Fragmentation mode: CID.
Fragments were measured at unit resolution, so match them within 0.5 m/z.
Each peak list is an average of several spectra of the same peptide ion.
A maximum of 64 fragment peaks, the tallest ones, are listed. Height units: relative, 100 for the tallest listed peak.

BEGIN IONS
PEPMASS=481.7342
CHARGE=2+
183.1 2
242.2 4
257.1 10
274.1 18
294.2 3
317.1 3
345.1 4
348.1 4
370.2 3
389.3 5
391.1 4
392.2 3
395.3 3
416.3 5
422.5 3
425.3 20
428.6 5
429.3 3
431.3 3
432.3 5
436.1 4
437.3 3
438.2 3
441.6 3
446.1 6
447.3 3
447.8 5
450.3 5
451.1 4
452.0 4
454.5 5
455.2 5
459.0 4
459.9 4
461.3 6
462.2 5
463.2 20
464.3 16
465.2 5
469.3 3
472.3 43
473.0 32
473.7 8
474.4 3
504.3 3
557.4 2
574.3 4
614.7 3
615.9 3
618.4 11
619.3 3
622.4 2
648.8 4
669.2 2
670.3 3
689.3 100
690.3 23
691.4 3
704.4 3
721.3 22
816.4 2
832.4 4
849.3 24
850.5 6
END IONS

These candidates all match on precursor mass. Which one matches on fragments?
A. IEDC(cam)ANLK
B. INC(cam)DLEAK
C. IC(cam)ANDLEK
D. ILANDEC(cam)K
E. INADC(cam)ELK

Choice C, IC(cam)ANDLEK. b and y ion matches: 3 for A, 5 for B, 11 for C, 4 for D and 5 for E.

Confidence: firm, 99%
Fragment matches: {"b2-17": 257.1, "b2": 274.1, "a3": 317.1, "b3": 345.1, "y3": 389.3, "y7(2+)": 425.3, "prec-18(2+)": 472.3, "y4": 504.3, "b5": 574.3, "y5": 618.4, "y5 M+1": 619.3, "b6-18": 669.2, "b6-17": 670.3, "y6": 689.3, "y6 M+1": 690.3, "b7": 816.4, "y7": 849.3}